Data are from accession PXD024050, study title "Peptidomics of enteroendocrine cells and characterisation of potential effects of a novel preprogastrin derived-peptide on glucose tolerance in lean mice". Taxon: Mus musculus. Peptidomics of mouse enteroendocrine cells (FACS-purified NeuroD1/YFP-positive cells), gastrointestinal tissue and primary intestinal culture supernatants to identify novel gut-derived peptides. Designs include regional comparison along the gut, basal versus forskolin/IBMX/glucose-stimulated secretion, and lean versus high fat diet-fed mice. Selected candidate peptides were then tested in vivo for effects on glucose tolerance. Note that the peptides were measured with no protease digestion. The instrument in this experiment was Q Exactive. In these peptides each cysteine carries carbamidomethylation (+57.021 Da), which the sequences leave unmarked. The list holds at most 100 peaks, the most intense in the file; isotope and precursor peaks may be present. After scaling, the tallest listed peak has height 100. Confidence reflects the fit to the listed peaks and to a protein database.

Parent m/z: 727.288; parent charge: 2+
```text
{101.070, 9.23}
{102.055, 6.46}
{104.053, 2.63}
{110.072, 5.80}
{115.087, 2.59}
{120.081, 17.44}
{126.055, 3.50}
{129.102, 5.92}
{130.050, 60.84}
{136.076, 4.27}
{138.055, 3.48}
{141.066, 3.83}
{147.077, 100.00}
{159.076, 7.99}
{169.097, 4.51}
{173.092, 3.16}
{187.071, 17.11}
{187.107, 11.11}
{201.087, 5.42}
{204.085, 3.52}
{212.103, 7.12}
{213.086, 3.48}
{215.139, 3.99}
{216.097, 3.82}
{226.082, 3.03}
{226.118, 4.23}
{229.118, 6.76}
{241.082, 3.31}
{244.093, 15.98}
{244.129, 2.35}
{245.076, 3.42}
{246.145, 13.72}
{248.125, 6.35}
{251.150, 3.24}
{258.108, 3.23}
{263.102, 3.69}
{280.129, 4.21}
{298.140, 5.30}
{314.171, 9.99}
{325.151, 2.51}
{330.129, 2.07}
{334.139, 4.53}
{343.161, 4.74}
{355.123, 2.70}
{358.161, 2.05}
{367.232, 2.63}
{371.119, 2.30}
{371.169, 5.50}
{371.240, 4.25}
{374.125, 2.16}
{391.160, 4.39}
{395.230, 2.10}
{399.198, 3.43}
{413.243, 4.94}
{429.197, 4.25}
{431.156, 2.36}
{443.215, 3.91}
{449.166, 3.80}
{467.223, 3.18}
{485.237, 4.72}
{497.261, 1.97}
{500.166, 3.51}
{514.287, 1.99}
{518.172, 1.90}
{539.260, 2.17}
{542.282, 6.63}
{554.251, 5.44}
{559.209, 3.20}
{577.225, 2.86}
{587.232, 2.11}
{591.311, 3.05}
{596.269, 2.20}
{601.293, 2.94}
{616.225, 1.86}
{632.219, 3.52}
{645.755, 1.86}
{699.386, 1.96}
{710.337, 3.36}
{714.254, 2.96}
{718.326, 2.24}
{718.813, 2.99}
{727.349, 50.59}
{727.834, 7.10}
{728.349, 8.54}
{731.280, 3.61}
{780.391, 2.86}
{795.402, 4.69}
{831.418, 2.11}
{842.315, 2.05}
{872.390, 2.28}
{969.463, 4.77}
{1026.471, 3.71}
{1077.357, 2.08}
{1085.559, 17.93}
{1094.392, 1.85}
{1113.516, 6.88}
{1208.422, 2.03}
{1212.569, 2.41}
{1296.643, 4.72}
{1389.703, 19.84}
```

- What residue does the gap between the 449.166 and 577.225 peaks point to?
  The distance between the peaks is 128.059, which fits the residue mass of glutamine (Q), 128.059.

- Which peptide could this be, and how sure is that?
    GEFDQGSDEENVQ | firm

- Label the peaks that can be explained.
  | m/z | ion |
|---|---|
| 147.077 | y1 |
| 130.050 | y1-17 |
| 120.081 | F immonium |
| 187.071 | b2 |
| 244.093 | internal DQ |
| 246.145 | y2 |
| 101.070 | Q immonium |
| 159.076 | a2 |
| 229.118 | y2-17 |
| 102.055 | E immonium |
| 343.161 | y3-17 |
| 334.139 | b3 |
| 391.160 | internal FDQ |
| 216.097 | internal DQ-28 |
| 449.166 | b4 |
| 263.102 | internal FD |
| 245.076 | internal DE |
| 559.209 | b5-18 |
| 577.225 | b5 |
| 431.156 | b4-18 |
| 1077.357 | b10-17 |
| 1208.422 | b11 |
| 1094.392 | b10 |

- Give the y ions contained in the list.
  y1 and y2.

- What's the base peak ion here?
  m/z 147.077 is identified as y1, representing the last residue (Q), charge 1+.

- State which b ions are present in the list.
  b2, b3, b4, b5, b10 and b11.

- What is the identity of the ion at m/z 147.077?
  That's y1 at m/z 147.077, in other words the last residue (Q), charge 1+.